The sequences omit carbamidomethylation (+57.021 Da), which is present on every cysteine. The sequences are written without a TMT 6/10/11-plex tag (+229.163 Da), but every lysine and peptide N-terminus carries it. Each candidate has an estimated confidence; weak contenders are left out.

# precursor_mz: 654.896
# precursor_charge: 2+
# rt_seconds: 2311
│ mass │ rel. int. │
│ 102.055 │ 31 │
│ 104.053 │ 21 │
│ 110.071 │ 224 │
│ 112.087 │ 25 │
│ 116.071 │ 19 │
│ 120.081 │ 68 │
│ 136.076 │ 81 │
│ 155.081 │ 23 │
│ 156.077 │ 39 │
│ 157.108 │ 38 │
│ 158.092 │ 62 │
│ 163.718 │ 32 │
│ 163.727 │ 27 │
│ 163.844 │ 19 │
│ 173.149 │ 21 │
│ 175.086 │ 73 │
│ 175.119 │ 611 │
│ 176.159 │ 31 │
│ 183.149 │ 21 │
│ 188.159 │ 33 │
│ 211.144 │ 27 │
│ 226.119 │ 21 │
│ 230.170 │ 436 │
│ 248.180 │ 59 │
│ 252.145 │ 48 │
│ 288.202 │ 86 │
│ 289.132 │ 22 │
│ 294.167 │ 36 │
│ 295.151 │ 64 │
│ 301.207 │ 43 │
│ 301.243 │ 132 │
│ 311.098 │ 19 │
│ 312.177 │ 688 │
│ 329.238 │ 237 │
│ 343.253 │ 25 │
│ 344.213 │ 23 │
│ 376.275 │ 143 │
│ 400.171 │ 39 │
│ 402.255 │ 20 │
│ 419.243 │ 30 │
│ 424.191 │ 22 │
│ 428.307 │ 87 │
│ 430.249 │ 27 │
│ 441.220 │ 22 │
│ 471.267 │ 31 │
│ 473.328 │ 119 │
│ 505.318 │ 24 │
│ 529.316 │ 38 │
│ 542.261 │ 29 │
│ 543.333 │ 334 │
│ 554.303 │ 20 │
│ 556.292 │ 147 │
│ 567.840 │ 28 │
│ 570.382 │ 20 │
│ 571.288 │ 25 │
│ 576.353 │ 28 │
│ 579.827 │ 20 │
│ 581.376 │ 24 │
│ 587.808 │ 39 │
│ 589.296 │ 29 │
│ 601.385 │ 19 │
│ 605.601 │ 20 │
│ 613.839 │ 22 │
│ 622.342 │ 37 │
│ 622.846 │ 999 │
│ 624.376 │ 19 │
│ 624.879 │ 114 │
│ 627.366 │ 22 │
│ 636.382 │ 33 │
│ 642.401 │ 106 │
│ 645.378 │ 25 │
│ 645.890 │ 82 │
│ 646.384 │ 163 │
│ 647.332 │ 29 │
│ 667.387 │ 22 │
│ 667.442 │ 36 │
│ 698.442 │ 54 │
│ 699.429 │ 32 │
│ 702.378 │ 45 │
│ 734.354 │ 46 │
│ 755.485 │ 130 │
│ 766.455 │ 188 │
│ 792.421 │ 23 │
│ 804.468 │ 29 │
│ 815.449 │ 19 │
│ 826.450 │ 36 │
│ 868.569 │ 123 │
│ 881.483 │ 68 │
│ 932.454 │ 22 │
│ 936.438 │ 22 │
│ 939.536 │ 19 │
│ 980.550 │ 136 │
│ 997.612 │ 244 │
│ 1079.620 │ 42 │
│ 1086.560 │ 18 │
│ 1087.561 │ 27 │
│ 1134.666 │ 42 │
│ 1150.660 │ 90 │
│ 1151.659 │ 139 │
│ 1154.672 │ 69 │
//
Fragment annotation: 175.119 y1, 312.177 y2, 441.220 y3, 554.303 y4, 667.387 y5, 766.455 y6, 881.483 y7, 980.550 y8, 329.238 b1, 428.307 b2, 543.333 b3, 642.401 b4, 755.485 b5, 868.569 b6, 997.612 b7, 1134.666 b8, 567.840 b8²⁺, 157.108 y1-H2O, 158.092 y1-NH3, 294.167 y2-H2O, 295.151 y2-NH3, 424.191 y3-NH3, 301.243 a1, 645.890 p-H2O²⁺, 646.384 p-NH3²⁺, 102.055 imm(E), 110.071 imm(H), 112.087 imm(R-NH3), 230.170 intact tag
Candidates:
#1 VVDVLLEHR: 0.99
Modified residues: only the fixed ones
Elemental formula: C56[13C]4H102N15[15N]O16
Matched intensity: 54%
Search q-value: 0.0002
Protein match: Phosphate starvation-inducible protein PhoH (DQK91_19915, A0A6P1ZCR4)
Measured neutral mass: 1307.777 Da

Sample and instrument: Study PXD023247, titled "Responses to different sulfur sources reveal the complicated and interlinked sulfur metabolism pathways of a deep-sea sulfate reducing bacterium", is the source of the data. Organism(s): Oceanidesulfovibrio marinus. Experimental condition: run type: fraction series; strain: CS1; material: cells. The proteins were cleaved with trypsin. MS instrument: Q Exactive Plus | fragmentation: HCD.